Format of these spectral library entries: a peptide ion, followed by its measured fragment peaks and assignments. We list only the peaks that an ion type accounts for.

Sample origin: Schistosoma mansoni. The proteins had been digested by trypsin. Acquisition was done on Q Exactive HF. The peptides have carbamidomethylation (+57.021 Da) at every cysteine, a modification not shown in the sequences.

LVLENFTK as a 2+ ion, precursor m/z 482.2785
mz:72.081, abundance:34, assignment:V immonium;
mz:84.045, abundance:1, assignment:E-H2O immonium;
mz:84.081, abundance:6, assignment:K-NH3 immonium;
mz:86.097, abundance:100, assignment:L/I immonium;
mz:87.055, abundance:3, assignment:N immonium;
mz:102.055, abundance:4, assignment:E immonium;
mz:120.081, abundance:36, assignment:F immonium;
mz:129.102, abundance:6, assignment:y1-H2O+;
mz:130.086, abundance:3, assignment:y1-NH3+;
mz:147.113, abundance:7, assignment:y1+;
mz:185.164, abundance:61, assignment:a2+;
mz:213.159, abundance:10, assignment:b2+;
mz:215.138, abundance:4, assignment:LE-CO internal;
mz:234.123, abundance:5, assignment:NF-CO internal;
mz:243.133, abundance:6, assignment:LE internal;
mz:244.092, abundance:2, assignment:EN internal;
mz:248.160, abundance:8, assignment:y2+;
mz:262.118, abundance:6, assignment:NF internal;
mz:357.176, abundance:8, assignment:LEN internal;
mz:395.228, abundance:7, assignment:y3+;
mz:491.261, abundance:1, assignment:y4-H2O+;
mz:492.246, abundance:3, assignment:y4-NH3+;
mz:504.245, abundance:2, assignment:LENF internal;
mz:509.271, abundance:13, assignment:y4+;
mz:620.304, abundance:5, assignment:y5-H2O+;
mz:638.313, abundance:9, assignment:y5+;
mz:733.387, abundance:2, assignment:y6-H2O+;
mz:751.397, abundance:62, assignment:y6+;
mz:850.466, abundance:6, assignment:y7+
P(correct): 0.99

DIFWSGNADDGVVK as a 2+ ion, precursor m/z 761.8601
mz:120.081, abundance:61, assignment:F immonium;
mz:129.102, abundance:10, assignment:y1-H2O+;
mz:130.086, abundance:4, assignment:y1-NH3+;
mz:147.112, abundance:9, assignment:y1+;
mz:159.091, abundance:34, assignment:W immonium;
mz:201.123, abundance:58, assignment:a2+;
mz:229.118, abundance:37, assignment:b2+;
mz:246.181, abundance:12, assignment:y2+;
mz:274.118, abundance:2, assignment:WS internal;
mz:306.160, abundance:14, assignment:FW-CO internal;
mz:334.154, abundance:14, assignment:FW internal;
mz:376.186, abundance:13, assignment:b3+;
mz:402.270, abundance:21, assignment:y4+;
mz:517.297, abundance:10, assignment:y5+;
mz:565.261, abundance:2, assignment:y11-H2O++;
mz:632.324, abundance:7, assignment:y6+;
mz:703.358, abundance:5, assignment:y7+;
mz:817.407, abundance:4, assignment:y8+;
mz:874.424, abundance:40, assignment:y9+;
mz:943.454, abundance:9, assignment:y10-H2O+;
mz:944.431, abundance:3, assignment:y10-NH3+;
mz:961.456, abundance:100, assignment:y10+;
mz:1129.528, abundance:5, assignment:y11-H2O+;
mz:1147.532, abundance:29, assignment:y11+
P(correct): 0.99

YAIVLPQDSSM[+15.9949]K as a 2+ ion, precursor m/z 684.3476
mz:129.102, abundance:17, assignment:y1-H2O+;
mz:130.086, abundance:5, assignment:y1-NH3+;
mz:136.075, abundance:27, assignment:Y immonium;
mz:147.112, abundance:9, assignment:y1+;
mz:207.113, abundance:25, assignment:a2+;
mz:235.107, abundance:56, assignment:b2+;
mz:284.196, abundance:7, assignment:AIV internal;
mz:348.190, abundance:39, assignment:b3+;
mz:419.266, abundance:15, assignment:a4+;
mz:447.260, abundance:17, assignment:b4+;
mz:468.211, abundance:10, assignment:y4+;
mz:519.241, abundance:8, assignment:y5-CH4SO+;
mz:583.241, abundance:6, assignment:y5+;
mz:744.350, abundance:100, assignment:y7-CH4SO+;
mz:808.347, abundance:63, assignment:y7+;
mz:857.431, abundance:25, assignment:y8-CH4SO+;
mz:921.427, abundance:20, assignment:y8+;
mz:956.502, abundance:24, assignment:y9-CH4SO+;
mz:1020.505, abundance:11, assignment:y9+
P(correct): 0.99